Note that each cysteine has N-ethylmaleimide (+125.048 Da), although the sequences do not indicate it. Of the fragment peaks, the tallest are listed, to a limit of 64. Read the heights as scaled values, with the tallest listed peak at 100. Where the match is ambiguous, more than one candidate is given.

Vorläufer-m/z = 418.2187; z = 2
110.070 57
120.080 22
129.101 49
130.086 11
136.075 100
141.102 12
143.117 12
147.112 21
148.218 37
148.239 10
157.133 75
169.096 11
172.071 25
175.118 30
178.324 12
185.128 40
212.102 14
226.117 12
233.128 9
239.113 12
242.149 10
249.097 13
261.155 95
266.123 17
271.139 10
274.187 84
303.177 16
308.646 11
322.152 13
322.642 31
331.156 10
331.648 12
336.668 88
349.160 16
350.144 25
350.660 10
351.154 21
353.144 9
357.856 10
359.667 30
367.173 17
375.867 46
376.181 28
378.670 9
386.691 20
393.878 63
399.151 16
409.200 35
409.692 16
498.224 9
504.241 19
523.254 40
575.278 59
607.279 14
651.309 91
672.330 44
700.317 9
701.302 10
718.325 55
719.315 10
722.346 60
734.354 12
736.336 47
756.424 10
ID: LAGAFDNK
Conf.: 99%
Not ruled out: n/a
Calculated monoisotopic mass: 834.4236 Da
Precursor mass error: -0.9 ppm
Share of listed intensity explained: 33%
Observed mass: 834.423 Da
Stretches of unproven order: none
Interpreted peaks:
110.070 57 [none]
120.080 22 [F immonium]
129.101 49 [y1-H2O]
130.086 11 [y1-NH3]
136.075 100 [none]
141.102 12 [none]
143.117 12 [none]
147.112 21 [y1]
148.218 37 [none]
148.239 10 [none]
157.133 75 [a2]
169.096 11 [none]
172.071 25 [none]
175.118 30 [none]
178.324 12 [none]
185.128 40 [b2]
212.102 14 [none]
226.117 12 [none]
233.128 9 [none]
239.113 12 [none]
242.149 10 [b3]
249.097 13 [none]
261.155 95 [y2]
266.123 17 [none]
271.139 10 [none]
274.187 84 [none]
303.177 16 [none]
308.646 11 [none]
322.152 13 [none]
322.642 31 [none]
331.156 10 [none]
331.648 12 [none]
336.668 88 [none]
349.160 16 [none]
350.144 25 [none]
350.660 10 [none]
351.154 21 [none]
353.144 9 [none]
357.856 10 [none]
359.667 30 [none]
367.173 17 [none]
375.867 46 [none]
376.181 28 [y3]
378.670 9 [none]
386.691 20 [none]
393.878 63 [none]
399.151 16 [none]
409.200 35 [none]
409.692 16 [none]
498.224 9 [none]
504.241 19 [none]
523.254 40 [y4]
575.278 59 [b6]
607.279 14 [none]
651.309 91 [y6]
672.330 44 [none]
700.317 9 [none]
701.302 10 [none]
718.325 55 [none]
719.315 10 [none]
722.346 60 [y7]
734.354 12 [none]
736.336 47 [none]
756.424 10 [none]

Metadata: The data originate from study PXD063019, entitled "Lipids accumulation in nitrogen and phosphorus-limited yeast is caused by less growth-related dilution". Species listed for the study: Yarrowia lipolytica and Rhodotorula toruloides. Sample details: strain: IFO0880; material: cells; method: label-free data-dependent acquisition, Orbitrap Fusion Lumos. The proteins were cleaved with trypsin. Fragmentation was done with HCD.